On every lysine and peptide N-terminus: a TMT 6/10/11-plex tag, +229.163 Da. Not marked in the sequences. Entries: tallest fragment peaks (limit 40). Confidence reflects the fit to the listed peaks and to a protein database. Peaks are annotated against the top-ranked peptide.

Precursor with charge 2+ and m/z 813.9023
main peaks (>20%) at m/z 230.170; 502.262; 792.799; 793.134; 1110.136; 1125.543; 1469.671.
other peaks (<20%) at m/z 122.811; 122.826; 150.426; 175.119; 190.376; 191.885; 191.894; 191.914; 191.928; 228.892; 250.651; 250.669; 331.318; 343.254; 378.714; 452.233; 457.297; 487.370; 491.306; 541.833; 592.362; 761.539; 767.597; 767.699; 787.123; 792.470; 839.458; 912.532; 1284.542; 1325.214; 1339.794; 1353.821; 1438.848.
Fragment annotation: 502.26 y4 | 1125.54 b7 | 230.17 whole tag | 592.36 a3 | 1284.54 y10 | 343.25 b1 | 175.12 y1 | 457.30 b2
Interpretation: INYFENDPTER - 90%
Modified residues: only the fixed ones; Formula: C69[13C]4H108N17[15N]O24; Theoretical neutral mass: 1625.7888 Da; Precursor mass error: +0.7 ppm; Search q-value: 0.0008; Precursor neutral mass: 1625.790 Da

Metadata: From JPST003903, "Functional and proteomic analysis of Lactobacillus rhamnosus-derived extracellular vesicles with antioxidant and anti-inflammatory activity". In terms of species, the sample is from Lacticaseibacillus rhamnosus. Sample conditions: strain: BS-Pro-8 (KCTC 15876BP); material: bacterial vesicles (extracellular vesicles and cell-derived vesicles, pooled); method: TMT 6-plex, nano-LC C18, Orbitrap Exploris 480; tmt channels: extracellular vesicles and cell-derived vesicles. The proteins were cleaved with trypsin. Precursor fragmentation: HCD.